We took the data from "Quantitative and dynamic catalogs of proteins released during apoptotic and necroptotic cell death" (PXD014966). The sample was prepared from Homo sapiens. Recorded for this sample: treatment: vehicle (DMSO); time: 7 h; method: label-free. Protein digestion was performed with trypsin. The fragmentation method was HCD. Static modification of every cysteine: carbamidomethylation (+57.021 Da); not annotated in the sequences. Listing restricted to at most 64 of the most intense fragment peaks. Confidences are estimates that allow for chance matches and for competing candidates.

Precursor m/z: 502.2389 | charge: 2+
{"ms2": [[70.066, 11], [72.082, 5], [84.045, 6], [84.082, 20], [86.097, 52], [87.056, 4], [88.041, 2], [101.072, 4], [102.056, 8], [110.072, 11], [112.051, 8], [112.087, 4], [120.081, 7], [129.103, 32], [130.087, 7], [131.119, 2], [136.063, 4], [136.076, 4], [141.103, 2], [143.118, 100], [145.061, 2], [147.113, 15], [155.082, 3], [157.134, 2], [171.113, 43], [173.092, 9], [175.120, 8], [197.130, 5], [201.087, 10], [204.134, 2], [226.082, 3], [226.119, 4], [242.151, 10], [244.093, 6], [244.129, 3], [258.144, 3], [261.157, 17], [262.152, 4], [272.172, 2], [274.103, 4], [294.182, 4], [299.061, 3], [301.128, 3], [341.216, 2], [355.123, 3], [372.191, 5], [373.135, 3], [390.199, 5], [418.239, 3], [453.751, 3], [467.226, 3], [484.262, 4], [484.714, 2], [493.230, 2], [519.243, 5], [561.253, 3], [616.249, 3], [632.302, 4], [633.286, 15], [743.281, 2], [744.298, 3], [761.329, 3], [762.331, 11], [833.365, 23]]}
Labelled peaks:
* 147.113 = y1
* 261.157 = y2
* 390.199 = y3
* 519.243 = y4
* 633.286 = y5
* 762.331 = y6
* 833.365 = y7
* 171.113 = b2
* 242.151 = b3
* 129.103 = y1-18
* 130.087 = y1-17
* 244.129 = y2-17
* 372.191 = y3-18
* 467.226 = b5-18
* 143.118 = a2
* 493.230 = p-18(2+)
* 173.092 = int. AE-28
* 201.087 = int. AE
* 226.082 = int. EN-18
* 244.093 = int. EN
* 373.135 = int. ENE
* 84.045 = Imm-E-18
* 84.082 = Imm-K-17
* 86.097 = Imm-L/I
* 87.056 = Imm-N
* 102.056 = Imm-E
Best match: GLAENEENK
Probability correct: 99%
Lower-ranked matches: -
Monoisotopic mass: 1002.4618 Da | Explained intensity: 74% | Protein: Membralin (TMEM259, Q4ZIN3) | Protein positions: 272-280 | Neutral mass: 1002.463 Da